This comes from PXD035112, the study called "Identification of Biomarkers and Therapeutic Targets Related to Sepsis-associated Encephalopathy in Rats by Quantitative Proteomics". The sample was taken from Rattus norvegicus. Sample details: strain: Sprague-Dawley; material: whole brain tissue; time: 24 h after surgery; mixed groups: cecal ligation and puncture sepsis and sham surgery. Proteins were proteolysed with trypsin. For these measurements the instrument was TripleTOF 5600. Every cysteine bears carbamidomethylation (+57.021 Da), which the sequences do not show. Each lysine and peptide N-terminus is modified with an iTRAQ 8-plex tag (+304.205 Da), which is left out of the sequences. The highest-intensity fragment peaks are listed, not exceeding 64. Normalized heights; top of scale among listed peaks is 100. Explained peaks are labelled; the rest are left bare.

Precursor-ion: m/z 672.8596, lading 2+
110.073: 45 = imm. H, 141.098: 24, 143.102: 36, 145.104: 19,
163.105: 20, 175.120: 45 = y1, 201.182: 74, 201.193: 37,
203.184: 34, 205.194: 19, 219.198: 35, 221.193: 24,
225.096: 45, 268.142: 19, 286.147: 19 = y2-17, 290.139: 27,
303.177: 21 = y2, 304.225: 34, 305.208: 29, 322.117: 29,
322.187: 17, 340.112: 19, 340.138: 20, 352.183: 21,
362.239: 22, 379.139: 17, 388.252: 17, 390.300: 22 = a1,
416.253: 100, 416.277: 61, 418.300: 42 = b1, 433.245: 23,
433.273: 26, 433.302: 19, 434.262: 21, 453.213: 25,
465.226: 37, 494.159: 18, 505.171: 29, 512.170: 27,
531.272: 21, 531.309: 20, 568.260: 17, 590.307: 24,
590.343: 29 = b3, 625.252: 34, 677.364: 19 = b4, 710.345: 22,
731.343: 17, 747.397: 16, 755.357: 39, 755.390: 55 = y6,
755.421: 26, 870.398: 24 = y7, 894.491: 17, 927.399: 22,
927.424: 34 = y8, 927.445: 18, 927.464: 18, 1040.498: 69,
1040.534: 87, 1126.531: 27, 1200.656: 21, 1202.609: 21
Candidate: LGDSHDLQR
Match confidence: 99%
Modifications: only the fixed ones
Molecular formula: C49[13C]7H93N18[15N]O19
Calculated monoisotopic mass: 1343.7100 Da
Precursor error: -4.0 ppm
Share of listed intensity explained: 19%
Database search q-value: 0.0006